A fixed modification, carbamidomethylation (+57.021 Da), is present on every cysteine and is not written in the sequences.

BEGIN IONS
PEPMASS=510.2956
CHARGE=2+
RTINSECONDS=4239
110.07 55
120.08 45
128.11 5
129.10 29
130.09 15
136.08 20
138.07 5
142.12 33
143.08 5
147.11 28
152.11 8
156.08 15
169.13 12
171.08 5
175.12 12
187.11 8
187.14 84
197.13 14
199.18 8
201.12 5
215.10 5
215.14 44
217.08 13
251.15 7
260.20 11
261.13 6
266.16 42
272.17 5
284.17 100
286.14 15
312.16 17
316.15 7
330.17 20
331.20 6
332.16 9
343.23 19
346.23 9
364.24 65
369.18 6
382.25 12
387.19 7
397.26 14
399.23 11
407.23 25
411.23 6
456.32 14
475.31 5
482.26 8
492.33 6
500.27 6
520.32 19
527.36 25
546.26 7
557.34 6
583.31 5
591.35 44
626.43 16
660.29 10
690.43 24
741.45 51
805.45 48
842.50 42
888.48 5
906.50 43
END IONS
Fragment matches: 187.14 a2; 741.45 y7-CH4SO; 805.45 y7; 215.14 b2; 591.35 y5; 906.50 y8; 842.50 y8-CH4SO; 129.10 y1-H2O; 147.11 y1; 407.23 y3; 527.36 y5-CH4SO; 690.43 y6; 330.17 b3; 343.23 y3-CH4SO; 520.32 y4; 312.16 b3-H2O; 626.43 y6-CH4SO; 286.14 int. DVA; 130.09 y1-NH3; 456.32 y4-CH4SO; 197.13 b2-H2O; 260.20 y2; 399.23 int. DVAL; 332.16 int. ALM(+15.99); 482.26 b5-H2O; 316.15 int. TDV; 387.19 int. TDVA; 500.27 b5; 411.23 b4-H2O
Top hit: ITDVALM(+15.99)LK
Match confidence: 0.99
Also possible: none in contention
Monoisotopic mass: 1018.5733 Da
Intensity explained: 55%
From protein: Juvenile hormone binding protein (101736376, A0A8R2AR89)
Organism: Bombyx mori

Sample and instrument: Sample origin: Bombyx mori. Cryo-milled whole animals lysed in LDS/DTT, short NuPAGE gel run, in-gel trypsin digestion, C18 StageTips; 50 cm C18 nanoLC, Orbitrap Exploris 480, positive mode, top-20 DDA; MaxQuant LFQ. Conditions of this sample: material: whole animal; time: pupa, day 3 post-pupation; stage: pupa. The proteins had been digested by trypsin. MS2 spectra: HCD, acquired on Orbitrap Exploris 480.